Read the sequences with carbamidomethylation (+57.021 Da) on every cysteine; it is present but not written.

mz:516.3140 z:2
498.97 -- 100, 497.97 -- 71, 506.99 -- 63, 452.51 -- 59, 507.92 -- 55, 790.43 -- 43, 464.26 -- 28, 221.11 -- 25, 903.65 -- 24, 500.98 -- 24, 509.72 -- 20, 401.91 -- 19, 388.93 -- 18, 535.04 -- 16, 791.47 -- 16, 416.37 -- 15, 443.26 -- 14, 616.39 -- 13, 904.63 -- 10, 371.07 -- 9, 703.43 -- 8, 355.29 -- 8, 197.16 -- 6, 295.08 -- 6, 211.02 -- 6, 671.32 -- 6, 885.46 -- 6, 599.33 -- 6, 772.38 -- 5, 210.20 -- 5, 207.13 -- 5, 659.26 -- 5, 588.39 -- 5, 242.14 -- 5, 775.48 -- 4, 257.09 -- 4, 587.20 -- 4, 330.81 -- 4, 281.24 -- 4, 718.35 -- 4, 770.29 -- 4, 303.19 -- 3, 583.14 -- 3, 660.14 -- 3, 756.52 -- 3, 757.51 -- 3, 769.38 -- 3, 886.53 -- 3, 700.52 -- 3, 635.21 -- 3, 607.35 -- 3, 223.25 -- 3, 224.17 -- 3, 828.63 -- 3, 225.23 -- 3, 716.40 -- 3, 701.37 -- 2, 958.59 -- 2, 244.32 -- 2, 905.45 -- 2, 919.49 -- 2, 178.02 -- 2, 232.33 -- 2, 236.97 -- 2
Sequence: KLSSAELRK - 99%
Modified residues: none; Calculated mass: 1030.6135 Da; Mass error: -0.0 ppm; Share of listed intensity explained: 35%; Cleavages seen: 5 of 8; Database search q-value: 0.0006; Neutral mass: 1030.613 Da
Assigned peaks: 242.14 [b2], 303.19 [y2], 416.37 [y3], 443.26 [b8++ or y8-H2O++], 452.51 [y8++], 506.99 [precursor-H2O++], 588.39 [a6], 616.39 [y5 or b6], 703.43 [y6], 772.38 [y7-H2O], 790.43 [y7], 791.47 [y7 13C], 903.65 [y8], 904.63 [y8 13C]

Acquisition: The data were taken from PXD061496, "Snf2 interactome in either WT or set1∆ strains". Biological source: Saccharomyces cerevisiae. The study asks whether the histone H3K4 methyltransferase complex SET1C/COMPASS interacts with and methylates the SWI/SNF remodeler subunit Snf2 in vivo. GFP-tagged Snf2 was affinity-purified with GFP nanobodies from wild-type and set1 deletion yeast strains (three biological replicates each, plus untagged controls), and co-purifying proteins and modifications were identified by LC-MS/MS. Experimental condition: material: Snf2-GFP affinity purification; extract: GFP nanobody pull-down, in-gel trypsin digest. Digestion was done with trypsin. The instrument in this experiment was Orbitrap Fusion. Expect fragment mass errors of up to 0.5 m/z.